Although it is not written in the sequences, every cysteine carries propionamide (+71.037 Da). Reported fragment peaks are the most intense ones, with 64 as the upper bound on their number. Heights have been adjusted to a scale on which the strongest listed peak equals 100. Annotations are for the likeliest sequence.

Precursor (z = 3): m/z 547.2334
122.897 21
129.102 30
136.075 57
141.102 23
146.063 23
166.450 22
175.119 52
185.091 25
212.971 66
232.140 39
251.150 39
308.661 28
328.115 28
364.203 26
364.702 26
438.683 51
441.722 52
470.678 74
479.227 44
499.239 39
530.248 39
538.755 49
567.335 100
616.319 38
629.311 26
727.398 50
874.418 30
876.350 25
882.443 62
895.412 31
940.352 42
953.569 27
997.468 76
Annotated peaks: 175.119 y1 +R; 232.140 y2 +G; 940.352 y8; 470.678 y8^2; 629.311 b6; 876.350 y8-CH4SO; 438.683 y8-CH4SO^2
Peptide candidates: {"AGCQVVAPSDM[Oxidation]M[Oxidation]DGR": "90%"}
Modifications: oxidation on M11 and oxidation on M12
Molecular formula: C63H106N20O25S3
Precursor mass error: -1.0 ppm
Bond coverage: 4 of 14
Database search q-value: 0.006
Protein: Delta-aminolevulinic acid dehydratase (ALAD, Q58DK5)
Residues: 160-174
Precursor neutral mass: 1638.678 Da
Order taken from the database: A1-V6, P8-D13

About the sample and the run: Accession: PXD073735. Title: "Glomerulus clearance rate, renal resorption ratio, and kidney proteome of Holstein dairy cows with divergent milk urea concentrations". Species: Bos taurus. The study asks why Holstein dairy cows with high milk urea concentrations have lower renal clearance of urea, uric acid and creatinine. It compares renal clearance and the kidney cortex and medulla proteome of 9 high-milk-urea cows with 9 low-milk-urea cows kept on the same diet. Experimental condition: strain: German Holstein; material: kidney cortex and medulla; medium: total mixed ration, 15% crude protein. Digestion: trypsin. Measurements were performed with Q Exactive HF as the instrument.